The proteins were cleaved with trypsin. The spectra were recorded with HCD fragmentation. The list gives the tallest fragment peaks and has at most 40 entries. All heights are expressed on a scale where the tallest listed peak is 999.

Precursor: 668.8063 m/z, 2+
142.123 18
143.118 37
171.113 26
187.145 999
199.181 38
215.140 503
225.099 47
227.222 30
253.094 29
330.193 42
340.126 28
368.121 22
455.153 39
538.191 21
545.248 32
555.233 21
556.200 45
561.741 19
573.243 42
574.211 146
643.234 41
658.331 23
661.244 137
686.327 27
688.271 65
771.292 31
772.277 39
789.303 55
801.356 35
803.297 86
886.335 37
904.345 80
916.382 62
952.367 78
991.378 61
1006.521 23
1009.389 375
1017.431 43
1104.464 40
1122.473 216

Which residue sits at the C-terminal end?
S = serine.

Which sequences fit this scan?
- TLIGYQSHDDTS (confidence 0.99)

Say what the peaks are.
187.145 (a2), 215.140 (b2), 1009.389 (y9), 1122.473 (y10), 574.211 (y5), 661.244 (y6), 952.367 (y8), 991.378 (y9-H2O), 789.303 (y7), 225.099 (SH internal), 556.200 (y5-H2O), 643.234 (y6-H2O), 1104.464 (y10-H2O), 455.153 (SHDD internal), 772.277 (y7-NH3), 143.118 (IG-CO internal), 771.292 (y7-H2O), 253.094 (HD internal), 340.126 (SHD internal), 171.113 (IG internal), 368.121 (HDD internal), 561.741 (y10 2+)

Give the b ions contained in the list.
b2.